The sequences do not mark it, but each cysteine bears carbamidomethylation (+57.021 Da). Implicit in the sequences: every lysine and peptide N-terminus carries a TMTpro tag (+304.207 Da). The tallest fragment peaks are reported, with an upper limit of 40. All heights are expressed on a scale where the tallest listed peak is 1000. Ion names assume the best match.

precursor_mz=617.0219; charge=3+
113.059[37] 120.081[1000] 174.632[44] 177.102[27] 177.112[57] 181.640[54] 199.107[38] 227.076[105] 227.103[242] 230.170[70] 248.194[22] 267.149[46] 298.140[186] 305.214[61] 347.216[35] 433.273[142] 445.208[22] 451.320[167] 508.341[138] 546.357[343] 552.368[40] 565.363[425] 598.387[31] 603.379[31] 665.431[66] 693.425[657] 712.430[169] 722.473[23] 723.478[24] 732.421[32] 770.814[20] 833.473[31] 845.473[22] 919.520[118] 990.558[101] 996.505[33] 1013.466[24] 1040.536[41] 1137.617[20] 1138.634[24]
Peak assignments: 120.081 -> immonium F | 693.425 -> b3 | 565.363 -> y3 | 546.357 -> b2 | 227.103 -> int. PE | 298.140 -> int. PEA | 712.430 -> y4 | 451.320 -> y1 | 433.273 -> b1 | 508.341 -> y2 | 919.520 -> b5 | 990.558 -> b6 | 665.431 -> a3 | 305.214 -> whole tag | 199.107 -> int. PE-28 | 445.208 -> int. FPEA | 1137.617 -> b7
Sequence: QLFPEAFFGGK
Reliability: 0.99
Calculated mass: 1848.0431 Da
Share of listed intensity explained: 82%
Bonds covered: 9 of 10
Observed mass: 1848.044 Da
Residues the ladder does not order: P4-E5

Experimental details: Proteolysis: trypsin. What were the spectra measured on? Orbitrap Exploris 480. Fragment m/z values are singly charged equivalents where a charge could be assigned, and as recorded otherwise.